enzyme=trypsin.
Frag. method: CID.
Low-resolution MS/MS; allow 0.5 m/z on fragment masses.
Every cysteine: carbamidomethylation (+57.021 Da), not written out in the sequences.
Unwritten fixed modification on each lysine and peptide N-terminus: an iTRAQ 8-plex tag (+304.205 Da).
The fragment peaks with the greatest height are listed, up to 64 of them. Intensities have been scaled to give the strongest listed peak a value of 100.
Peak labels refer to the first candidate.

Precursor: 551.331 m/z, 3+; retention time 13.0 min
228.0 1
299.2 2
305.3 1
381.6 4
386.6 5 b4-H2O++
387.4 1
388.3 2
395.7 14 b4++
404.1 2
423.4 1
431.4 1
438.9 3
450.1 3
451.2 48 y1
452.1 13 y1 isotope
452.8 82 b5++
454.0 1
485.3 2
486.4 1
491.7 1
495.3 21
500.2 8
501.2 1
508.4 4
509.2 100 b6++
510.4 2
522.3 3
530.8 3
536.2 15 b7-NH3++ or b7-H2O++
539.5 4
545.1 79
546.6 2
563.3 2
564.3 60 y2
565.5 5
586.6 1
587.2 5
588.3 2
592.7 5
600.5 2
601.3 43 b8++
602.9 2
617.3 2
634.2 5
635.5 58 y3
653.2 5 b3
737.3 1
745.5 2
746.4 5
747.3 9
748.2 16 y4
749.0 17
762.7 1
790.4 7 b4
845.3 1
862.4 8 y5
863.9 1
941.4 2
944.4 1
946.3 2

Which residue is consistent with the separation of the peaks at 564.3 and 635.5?
Between the peaks lies a gap of 71.2, matching alanine (A), for which the residue mass is 71.0.

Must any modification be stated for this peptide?
The answer is no.

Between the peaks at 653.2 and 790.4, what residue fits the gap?
Observed difference: 137.2. Matching residue: histidine (H). Residue mass: 137.1.

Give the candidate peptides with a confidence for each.
NFSHNLALK
Match probability: 99%
Also possible: none

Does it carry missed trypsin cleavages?
There are none.

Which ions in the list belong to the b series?
b3, b4, b5, b6 and b8.

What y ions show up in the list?
y1, y2, y3, y4 and y5.